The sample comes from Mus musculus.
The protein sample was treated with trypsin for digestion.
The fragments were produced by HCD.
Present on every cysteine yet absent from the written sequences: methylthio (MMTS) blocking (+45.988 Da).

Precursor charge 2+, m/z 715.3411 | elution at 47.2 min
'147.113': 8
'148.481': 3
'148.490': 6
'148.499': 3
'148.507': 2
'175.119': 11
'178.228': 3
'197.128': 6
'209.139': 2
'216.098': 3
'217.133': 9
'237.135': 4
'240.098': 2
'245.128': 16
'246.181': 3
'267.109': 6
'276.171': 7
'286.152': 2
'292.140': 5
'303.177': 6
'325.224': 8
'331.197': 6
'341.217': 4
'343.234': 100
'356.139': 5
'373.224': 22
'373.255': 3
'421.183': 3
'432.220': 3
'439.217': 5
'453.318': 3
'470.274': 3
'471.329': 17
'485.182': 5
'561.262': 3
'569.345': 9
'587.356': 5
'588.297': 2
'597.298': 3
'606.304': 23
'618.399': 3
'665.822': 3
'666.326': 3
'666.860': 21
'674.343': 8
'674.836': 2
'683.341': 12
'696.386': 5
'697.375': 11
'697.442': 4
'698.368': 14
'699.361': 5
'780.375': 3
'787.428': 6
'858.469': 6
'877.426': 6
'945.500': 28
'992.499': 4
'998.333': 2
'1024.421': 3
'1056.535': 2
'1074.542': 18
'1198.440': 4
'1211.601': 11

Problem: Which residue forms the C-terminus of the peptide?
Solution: Arginine [R].

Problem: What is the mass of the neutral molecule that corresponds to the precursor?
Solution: Using (m/z − 1.00728) × 2, the mass is 1428.668 Da.

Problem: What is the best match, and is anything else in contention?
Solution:
1) AM(+15.99)HESALLEEQR (confidence 0.99)

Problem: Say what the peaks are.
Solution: [(175.119, "y1"), (286.152, "y2-NH3"), (292.140, "b3-CH4SO"), (303.177, "y2"), (356.139, "b3"), (421.183, "b4-CH4SO"), (432.220, "y3"), (485.182, "b4"), (561.262, "y4"), (597.298, "y10-H2O 2+"), (606.304, "y10 2+"), (674.343, "y5"), (683.341, "parent-CH4SO 2+"), (787.428, "y6"), (858.469, "y7"), (945.500, "y8"), (1056.535, "y9-H2O"), (1074.542, "y9"), (1211.601, "y10")]

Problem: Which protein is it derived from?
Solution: Nuclear receptor corepressor 1 (Ncor1, Q60974), residues 978 to 989.